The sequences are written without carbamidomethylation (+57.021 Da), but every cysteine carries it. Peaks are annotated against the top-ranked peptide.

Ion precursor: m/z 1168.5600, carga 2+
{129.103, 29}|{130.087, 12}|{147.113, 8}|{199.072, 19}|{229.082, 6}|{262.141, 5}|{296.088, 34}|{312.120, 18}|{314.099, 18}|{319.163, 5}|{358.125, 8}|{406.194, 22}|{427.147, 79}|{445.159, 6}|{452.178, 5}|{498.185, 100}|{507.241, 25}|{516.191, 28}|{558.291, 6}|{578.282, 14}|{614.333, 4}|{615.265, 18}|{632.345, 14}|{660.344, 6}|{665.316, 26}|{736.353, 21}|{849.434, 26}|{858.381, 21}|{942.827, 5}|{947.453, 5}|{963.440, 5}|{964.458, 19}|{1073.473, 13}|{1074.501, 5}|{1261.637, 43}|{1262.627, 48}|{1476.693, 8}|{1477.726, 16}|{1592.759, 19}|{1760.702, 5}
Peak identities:
ion	m/z
y1-H2O	129.103
y1-NH3	130.087
y1	147.113
y2	262.141
b3-H2O	312.120
y3	319.163
y4	406.194
y5	507.241
y6	578.282
y7	665.316
y8	736.353
y9	849.434
y10	964.458
y13	1261.637
Assignment: [+42.0106]-ASESTVKDSQPSLDLASATSGDK, 99%
Mods: acetylation on the N-terminus; Molecular formula: C95H158N26O42; Mass error: +1.2 ppm; Intensity explained: 35%; Backbone bonds with an ion: 11 of 22; Source protein: WD repeat-containing protein 44 (WDR44, Q5JSH3); Measured neutral mass: 2335.105 Da; Order not shown by the fragments: A1-Q10, P11-L13

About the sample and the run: Organism: Homo sapiens. Ion dissociation was performed by HCD.